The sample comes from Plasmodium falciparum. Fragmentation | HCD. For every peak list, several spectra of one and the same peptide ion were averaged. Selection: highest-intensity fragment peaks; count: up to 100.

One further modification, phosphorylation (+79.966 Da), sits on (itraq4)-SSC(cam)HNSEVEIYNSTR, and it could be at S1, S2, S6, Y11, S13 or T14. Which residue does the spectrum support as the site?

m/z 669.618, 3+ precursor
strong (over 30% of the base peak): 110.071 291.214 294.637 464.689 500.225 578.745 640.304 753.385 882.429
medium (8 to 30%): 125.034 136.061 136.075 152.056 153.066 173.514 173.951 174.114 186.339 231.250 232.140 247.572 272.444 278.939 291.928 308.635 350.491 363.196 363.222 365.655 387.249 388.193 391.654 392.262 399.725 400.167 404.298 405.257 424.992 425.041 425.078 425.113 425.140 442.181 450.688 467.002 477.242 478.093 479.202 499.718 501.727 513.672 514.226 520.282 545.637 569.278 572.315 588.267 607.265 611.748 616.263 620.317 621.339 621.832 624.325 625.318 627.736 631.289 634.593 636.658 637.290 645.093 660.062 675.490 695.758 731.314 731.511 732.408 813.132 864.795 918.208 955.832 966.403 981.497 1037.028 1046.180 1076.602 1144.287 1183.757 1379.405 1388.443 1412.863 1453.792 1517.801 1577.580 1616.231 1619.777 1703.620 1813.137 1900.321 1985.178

Fits S6, not S2: b(5)++ at 365.655, b(3) at 479.202 and b(4) at 616.263. Judged by b(5)++ at 365.655, b(3) at 479.202 and b(4) at 616.263, the fit is to S6 and not to S1. The observation of y(5) at 640.304, y(6) at 753.385 and y(7) at 882.429 is consistent with S6 and inconsistent with Y11. Site: S6. Peptide: (itraq4)-SSC(cam)HNS(ph)EVEIYNSTR.

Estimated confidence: confident, 99%
Assignments:
110.071	H immonium
136.075	Y immonium
232.140	b(1)
308.635	b(4)++
363.196	y(3)
365.655	b(5)++
400.167	b(6)-H3PO4++
464.689	b(7)-H3PO4++
477.242	y(4)
479.202	b(3)
513.672	b(7)++
514.226	b(8)-H3PO4++
578.745	b(9)-H3PO4++
588.267	a(4)
616.263	b(4)
627.736	b(9)++
640.304	y(5)
753.385	y(6)
882.429	y(7)
981.497	y(8)